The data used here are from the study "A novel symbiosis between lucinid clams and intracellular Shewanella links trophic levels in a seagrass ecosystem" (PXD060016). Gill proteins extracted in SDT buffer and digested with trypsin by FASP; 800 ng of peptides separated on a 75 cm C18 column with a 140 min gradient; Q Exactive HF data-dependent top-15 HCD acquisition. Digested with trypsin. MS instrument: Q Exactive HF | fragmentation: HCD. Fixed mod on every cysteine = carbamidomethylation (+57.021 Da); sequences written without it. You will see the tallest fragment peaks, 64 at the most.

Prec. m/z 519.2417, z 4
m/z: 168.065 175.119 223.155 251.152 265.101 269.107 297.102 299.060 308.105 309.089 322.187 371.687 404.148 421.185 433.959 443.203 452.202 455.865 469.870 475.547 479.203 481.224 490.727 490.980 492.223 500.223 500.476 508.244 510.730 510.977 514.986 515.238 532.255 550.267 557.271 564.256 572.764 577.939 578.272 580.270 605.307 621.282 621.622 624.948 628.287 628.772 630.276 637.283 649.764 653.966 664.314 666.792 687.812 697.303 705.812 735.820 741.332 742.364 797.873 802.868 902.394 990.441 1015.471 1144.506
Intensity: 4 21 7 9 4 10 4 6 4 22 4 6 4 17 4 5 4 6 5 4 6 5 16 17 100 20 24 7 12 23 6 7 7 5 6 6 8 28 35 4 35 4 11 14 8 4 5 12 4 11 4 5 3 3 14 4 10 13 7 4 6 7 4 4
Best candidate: NPMHLAHEELCHIAMDR
ID confidence: very strong, 99%
Could also be: none
Calculated monoisotopic mass: 2072.9343 Da | Precursor error: +1.6 ppm | Matched intensity: 67% | Backbone bonds with an ion: 15 of 16 | From protein: sulfate adenylyltransferase (sat, A0A9E4KG97) | Protein positions: 116-132 | Precursor neutral mass: 2072.938 Da
What each peak is: 175.12 y1+, 223.16 int. HL-CO, 251.15 int. HL, 269.11 int. MH, 322.19 int. HLA, 371.69 y6++, 421.19 y3+, 490.73 y16++++, 490.98 y16++++ isotope, 492.22 y4+, 508.24 y8++, 514.99 parent-NH3++++, 515.24 parent-NH3++++ isotope, 532.26 y13+++, 564.26 y9-NH3++, 572.76 y9++, 577.94 y14+++, 578.27 b10-NH3++, 605.31 y5+, 621.62 y15+++, 628.29 y10-H2O++, 628.77 y10-NH3++, 637.28 y10++, 653.97 y16+++, 664.31 b6+, 666.79 b11++, 697.30 y11-NH3++, 705.81 y11++, 741.33 y12++, 742.36 y6+, 797.87 y13++, 902.39 y7+, 1015.47 y8+, 1144.51 y9+